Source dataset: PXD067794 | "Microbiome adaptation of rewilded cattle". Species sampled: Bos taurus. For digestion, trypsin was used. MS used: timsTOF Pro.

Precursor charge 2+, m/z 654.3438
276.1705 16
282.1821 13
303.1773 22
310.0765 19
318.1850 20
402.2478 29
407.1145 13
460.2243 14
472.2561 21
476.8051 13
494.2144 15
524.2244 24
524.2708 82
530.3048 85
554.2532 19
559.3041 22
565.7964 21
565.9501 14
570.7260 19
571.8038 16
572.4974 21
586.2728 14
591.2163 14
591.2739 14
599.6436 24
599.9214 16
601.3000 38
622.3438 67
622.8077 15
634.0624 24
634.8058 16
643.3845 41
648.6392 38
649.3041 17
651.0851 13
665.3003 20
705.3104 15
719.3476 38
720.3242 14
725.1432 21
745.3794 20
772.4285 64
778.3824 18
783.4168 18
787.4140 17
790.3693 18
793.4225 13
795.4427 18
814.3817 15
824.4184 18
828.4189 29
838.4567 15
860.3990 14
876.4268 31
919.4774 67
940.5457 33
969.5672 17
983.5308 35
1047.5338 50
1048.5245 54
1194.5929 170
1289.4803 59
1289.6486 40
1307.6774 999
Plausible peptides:
#1 LFGAM[+15.9949]ELQVQR, 0.99
PTMs: oxidation on M5
Chemical formula: C57H94N16O17S
Theoretical neutral mass: 1306.6704 Da
Mass error: +2.1 ppm
Explained intensity: 65%
Bond coverage: 9 of 10
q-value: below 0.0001
Protein match: V-set immunoregulatory receptor (VSIR, F6RQ31)
Taxon: Bos taurus
Observed mass: 1306.673 Da
Stretches of unproven order: Q10-R11
Assigned peaks: 303.1773 y2, 318.1850 b3, 402.2478 y3, 472.2561 b5-CH4SO, 524.2708 y9++, 530.3048 y4, 601.3000 b6-CH4SO, 622.3438 precursor-CH4SO++, 643.3845 y5, 665.3003 b6, 772.4285 y6, 778.3824 b7, 919.4774 y7, 983.5308 y9-CH4SO, 1047.5338 y9, 1194.5929 y10, 1307.6774 precursor